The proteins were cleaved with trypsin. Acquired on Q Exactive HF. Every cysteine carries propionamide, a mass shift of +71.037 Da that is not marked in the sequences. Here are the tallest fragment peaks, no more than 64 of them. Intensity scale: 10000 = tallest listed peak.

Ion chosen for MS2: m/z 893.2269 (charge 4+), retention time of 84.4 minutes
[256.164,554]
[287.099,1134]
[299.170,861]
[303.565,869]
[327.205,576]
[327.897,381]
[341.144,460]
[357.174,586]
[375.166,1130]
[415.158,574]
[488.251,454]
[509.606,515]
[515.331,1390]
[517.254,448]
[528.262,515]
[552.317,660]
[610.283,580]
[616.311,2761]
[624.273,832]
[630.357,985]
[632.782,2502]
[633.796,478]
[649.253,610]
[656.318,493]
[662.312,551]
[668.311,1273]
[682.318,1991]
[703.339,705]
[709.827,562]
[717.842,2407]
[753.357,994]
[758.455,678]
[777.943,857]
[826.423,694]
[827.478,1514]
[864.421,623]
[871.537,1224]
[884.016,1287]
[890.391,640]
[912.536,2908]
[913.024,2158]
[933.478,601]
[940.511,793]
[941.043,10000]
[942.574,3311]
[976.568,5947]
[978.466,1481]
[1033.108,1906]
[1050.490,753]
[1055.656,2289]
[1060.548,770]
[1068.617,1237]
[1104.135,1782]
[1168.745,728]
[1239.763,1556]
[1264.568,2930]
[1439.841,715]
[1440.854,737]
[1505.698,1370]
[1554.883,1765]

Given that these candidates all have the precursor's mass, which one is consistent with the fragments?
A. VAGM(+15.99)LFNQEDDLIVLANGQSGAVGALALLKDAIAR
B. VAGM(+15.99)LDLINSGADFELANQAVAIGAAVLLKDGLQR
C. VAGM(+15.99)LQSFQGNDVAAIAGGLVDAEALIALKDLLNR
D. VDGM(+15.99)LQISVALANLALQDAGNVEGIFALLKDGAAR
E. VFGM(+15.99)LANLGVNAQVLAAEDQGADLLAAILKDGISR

Candidate C, VAGM(+15.99)LQSFQGNDVAAIAGGLVDAEALIALKDLLNR.

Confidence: confident, 99%
Labelled peaks: 515.331 y4; 630.357 y5; 758.455 y6; 871.537 y7; 942.574 y8; 1055.656 y9; 1168.745 y10; 1239.763 y11; 1439.841 y13; 1554.883 y14; 777.943 y14^2; 827.478 y15^2; 884.016 y16^2; 912.536 y17^2; 941.043 y18^2; 976.568 y19^2; 1033.108 y20^2; 1068.617 y21^2; 1104.135 y22^2; 375.166 b4; 488.251 b5; 616.311 b6; 703.339 b7; 978.466 b9; 1264.568 b12; 1505.698 b15; 552.317 b6-CH4SO; 256.164 int. AAI; 287.099 int. GND; 299.170 int. IAGG; 327.205 int. AAIA; 357.174 int. DVAA; 415.158 int. QGND; 1440.854 y13 iso1